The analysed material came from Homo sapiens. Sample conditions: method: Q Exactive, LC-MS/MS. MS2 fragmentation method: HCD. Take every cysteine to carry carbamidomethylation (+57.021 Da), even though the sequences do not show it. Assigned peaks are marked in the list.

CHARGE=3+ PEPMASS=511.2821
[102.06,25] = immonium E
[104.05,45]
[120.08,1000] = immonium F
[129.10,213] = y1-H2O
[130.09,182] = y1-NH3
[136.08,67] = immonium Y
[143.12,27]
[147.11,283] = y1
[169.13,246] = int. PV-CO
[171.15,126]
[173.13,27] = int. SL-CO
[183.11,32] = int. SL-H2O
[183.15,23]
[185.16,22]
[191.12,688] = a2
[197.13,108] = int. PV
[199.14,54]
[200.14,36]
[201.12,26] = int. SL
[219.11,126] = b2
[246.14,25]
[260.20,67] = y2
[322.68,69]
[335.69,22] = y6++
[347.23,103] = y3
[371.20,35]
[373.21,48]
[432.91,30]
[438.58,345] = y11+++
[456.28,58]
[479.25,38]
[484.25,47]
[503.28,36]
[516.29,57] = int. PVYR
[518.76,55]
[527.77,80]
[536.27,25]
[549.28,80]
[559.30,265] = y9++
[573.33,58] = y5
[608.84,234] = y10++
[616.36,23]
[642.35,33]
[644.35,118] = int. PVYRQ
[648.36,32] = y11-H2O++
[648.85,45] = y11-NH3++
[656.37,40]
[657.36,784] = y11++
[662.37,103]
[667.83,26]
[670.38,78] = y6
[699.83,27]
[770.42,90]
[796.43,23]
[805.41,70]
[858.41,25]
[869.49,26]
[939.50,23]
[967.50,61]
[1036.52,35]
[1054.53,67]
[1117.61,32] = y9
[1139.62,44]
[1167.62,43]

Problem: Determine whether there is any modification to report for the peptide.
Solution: No modifications to list.

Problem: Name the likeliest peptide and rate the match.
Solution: AFPVYRQPPESLK, probability 99%